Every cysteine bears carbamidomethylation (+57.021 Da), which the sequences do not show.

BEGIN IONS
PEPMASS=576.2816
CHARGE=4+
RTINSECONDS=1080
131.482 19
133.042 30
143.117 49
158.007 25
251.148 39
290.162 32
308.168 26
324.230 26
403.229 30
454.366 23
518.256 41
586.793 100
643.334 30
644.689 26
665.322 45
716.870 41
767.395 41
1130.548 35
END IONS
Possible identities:
#1 GLHGICMTFLHNAGKFDAQGK (90%)
Chemical formula: C101H156N30O28S2; Theoretical neutral mass: 2301.1147 Da; Precursor mass error: -7.5 ppm; Explained intensity: 82%; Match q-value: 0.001
Marked peaks: 133.042: immonium C(cam); 143.117: a2; 251.148: internal-LH; 290.162: b3-H2O; 308.168: b3; 403.229: y4; 518.256: y5; 586.793: y11++; 643.334: y12++; 665.322: y6; 716.870: y13++; 767.395: y14++; 1130.548: b10

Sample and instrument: The sample was digested using trypsin. Acquisition: HCD on Q Exactive.